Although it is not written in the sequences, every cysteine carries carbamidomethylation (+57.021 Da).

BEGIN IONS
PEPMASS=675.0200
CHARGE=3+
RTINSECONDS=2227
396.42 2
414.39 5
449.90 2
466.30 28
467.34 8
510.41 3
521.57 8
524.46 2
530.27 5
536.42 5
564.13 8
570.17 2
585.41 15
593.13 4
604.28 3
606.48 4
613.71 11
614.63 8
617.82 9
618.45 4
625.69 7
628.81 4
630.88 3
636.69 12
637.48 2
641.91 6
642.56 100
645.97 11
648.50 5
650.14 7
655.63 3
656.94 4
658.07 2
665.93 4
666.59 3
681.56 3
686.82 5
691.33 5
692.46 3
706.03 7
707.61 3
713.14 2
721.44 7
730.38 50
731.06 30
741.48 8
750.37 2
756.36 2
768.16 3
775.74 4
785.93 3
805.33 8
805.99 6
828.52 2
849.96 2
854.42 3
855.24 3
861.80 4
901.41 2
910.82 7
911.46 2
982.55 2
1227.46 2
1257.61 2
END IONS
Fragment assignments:
- y4, 414.39
- y7, 741.48
- y9, 982.55
- y11++, 617.82
- y13++, 730.38
- b10++, 641.91
- b11++, 706.03
- y4-H2O, 396.42
- b4-H3PO4, 466.30
- b10-H3PO4++, 593.13
- b11-H3PO4++, 656.94
- b13-H3PO4++, 756.36
- b15-H3PO4++, 861.80
- b9++ or y15+++, 585.41
- precursor-H3PO4+++, 642.56
- b4-H3PO4 13C, 467.34
Possible identities:
1. LRLT(+79.97)PQHDQIQAQPLGK: 99%
Chemical formula: C85H144N27O28P
Error: -1.5 ppm
Matched intensity: 52%
From protein: mRNA-decapping enzyme 1A (Dcp1a, Q91YD3)
Location: 417-433
Organism: Mus musculus
Precursor neutral mass: 2022.038 Da
Residues whose order the peaks leave open: L1-T4, P5-Q6, H7-D8, Q9-I10, A12-Q13, P14-K17

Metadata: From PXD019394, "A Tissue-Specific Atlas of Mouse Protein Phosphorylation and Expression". Sample: Mus musculus. Sample conditions: run type: fraction series; material: testis; extract: phosphopeptides, SCX-IMAC enrichment; fraction: 12. The peptides result from digestion with trypsin. Mass spectrometer LTQ Orbitrap, fragmentation CID. Fragment masses are of low resolution, good to about 0.5 m/z.